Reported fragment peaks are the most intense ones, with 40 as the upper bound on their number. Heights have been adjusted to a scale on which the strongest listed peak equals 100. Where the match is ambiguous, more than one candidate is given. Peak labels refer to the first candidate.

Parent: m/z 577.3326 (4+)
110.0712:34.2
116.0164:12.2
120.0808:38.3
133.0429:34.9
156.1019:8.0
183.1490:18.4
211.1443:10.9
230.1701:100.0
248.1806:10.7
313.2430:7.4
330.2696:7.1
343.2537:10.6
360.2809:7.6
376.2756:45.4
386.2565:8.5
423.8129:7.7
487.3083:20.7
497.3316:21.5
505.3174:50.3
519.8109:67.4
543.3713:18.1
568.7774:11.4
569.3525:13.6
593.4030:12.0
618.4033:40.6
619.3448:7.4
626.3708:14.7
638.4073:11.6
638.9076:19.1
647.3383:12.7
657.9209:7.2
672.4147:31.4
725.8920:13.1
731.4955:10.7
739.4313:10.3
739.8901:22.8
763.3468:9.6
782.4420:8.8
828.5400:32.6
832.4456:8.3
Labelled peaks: {"133.0429": "imm. C(cam)", "230.1701": "tag ion", "343.2537": "b(1)", "376.2756": "y(1)", "487.3083": "y(2)-H2O", "505.3174": "y(2)", "543.3713": "b(2)", "593.4030": "y(6)²⁺", "618.4033": "y(3)", "647.3383": "C[Carbamidomethyl]EK[TMT6plex] internal", "657.9209": "y(7)²⁺", "672.4147": "b(3)", "739.8901": "b(7)²⁺", "828.5400": "y(5)", "832.4456": "b(4)"}
Suggested sequence: [TMT6plex]-LK[Lactyl]EC[Carbamidomethyl]C[Carbamidomethyl]EK[TMT6plex]PLLEK[TMT6plex]
Match probability: 0.75
Next best: -
Measured neutral mass: 2305.301 Da

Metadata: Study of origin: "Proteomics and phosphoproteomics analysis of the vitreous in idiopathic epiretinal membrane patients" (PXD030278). Species of origin: Homo sapiens. The sample: material: vitreous humor. Digested with trypsin. Precursors were fragmented using HCD; instrument: Orbitrap Exploris 480.